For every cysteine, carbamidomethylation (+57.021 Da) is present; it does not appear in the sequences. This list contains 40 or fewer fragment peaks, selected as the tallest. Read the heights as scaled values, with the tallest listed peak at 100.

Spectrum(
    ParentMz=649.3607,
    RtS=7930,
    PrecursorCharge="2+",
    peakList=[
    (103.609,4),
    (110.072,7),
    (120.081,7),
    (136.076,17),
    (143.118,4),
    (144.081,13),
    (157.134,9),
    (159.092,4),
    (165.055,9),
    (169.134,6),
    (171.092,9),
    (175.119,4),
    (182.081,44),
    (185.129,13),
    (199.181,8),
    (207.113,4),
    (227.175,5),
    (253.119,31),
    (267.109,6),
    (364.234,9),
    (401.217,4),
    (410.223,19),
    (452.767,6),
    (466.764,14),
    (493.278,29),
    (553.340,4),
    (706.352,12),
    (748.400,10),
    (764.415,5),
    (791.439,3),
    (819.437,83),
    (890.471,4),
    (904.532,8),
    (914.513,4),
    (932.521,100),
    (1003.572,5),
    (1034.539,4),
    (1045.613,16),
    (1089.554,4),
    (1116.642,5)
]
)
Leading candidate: LIHEPSAALLAY (high)
PTMs: none
Theoretical neutral mass: 1296.7078 Da
Error: -0.7 ppm
Matched intensity: 81%
Backbone bonds with an ion: 8 of 11
Observed mass: 1296.707 Da
Peptide ends: one end was not made by the enzyme
Residues the ladder does not order: P5-A7
Identified fragments: 110.072: imm. H; 136.076: imm. Y; 157.134: int AL-CO; 182.081: y1+; 185.129: int AL; 199.181: a2+; 227.175: b2+; 253.119: y2+; 267.109: int HE; 364.234: b3+; 401.217: b8-H2O++; 410.223: b8++; 466.764: b9++; 493.278: b4+; 748.400: b7+; 791.439: a8+; 819.437: b8+; 904.532: a9+; 914.513: b9-H2O+; 932.521: b9+; 1045.613: b10+; 1116.642: b11+

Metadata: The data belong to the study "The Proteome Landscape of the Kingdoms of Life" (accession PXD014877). Experimental condition: organism: Gallus gallus; fraction: high-pH fraction 7. The proteins were cleaved with trypsin. Spectra from Q Exactive, fragmentation method HCD.